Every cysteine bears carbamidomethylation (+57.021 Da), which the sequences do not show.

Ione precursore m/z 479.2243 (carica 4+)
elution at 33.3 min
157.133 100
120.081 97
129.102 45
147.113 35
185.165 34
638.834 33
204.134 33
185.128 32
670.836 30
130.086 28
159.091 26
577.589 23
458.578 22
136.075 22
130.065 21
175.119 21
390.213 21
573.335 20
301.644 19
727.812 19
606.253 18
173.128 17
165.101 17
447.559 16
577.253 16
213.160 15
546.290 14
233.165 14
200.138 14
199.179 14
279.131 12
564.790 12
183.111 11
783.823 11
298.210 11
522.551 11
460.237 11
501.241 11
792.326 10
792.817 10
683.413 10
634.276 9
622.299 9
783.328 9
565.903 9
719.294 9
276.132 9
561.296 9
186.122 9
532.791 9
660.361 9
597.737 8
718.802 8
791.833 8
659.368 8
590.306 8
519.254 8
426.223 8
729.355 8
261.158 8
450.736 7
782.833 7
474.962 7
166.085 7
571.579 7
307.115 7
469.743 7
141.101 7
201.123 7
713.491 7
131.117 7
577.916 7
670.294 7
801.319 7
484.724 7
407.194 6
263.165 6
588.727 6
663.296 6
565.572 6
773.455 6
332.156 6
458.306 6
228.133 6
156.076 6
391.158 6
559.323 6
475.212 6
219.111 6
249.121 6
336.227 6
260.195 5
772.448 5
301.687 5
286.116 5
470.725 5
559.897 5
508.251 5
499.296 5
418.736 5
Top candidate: ALFQDVQKPSQDEWGK plus a calcium ion in place of two protons (+37.947 Da), site not determined, probability 0.90
Observed mass: 1912.868 Da
Interpreted peaks: 120.081 = imm F; 129.102 = y1-H2O; 130.086 = y1-NH3; 147.113 = y1; 157.133 = a2; 159.091 = imm W; 185.128 = b2; 186.122 = y2-H2O; 204.134 = y2; 390.213 = y3; 474.962 = precursor-NH3^4; 475.212 = precursor-NH3^4 M+1; 484.724 = b8^2; 501.241 = y4-H2O; 519.254 = y4; 577.253 = y14^3; 577.589 = y14^3 M+1; 634.276 = y5; 718.802 = y12-H2O^2; 719.294 = y12-NH3^2; 727.812 = y12^2; 782.833 = y13-H2O^2; 783.328 = y13-NH3^2; 783.823 = y13-NH3^2 M+1; 791.833 = y13^2

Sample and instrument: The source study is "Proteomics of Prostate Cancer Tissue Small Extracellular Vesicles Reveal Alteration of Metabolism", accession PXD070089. Species of origin: Mus musculus. sEVs isolated by ultracentrifugation with an iodixanol cushion; urea lysis, reduction and alkylation, acetone precipitation, trypsin digestion, C18 desalting; label-free LC-MS/MS on a Q Exactive HF. Conditions of this sample: material: prostate tissue small extracellular vesicles; extract: ultracentrifugation with iodixanol density cushion. The protein sample was treated with trypsin for digestion. Fragment spectra were generated by HCD and measured on Q Exactive HF.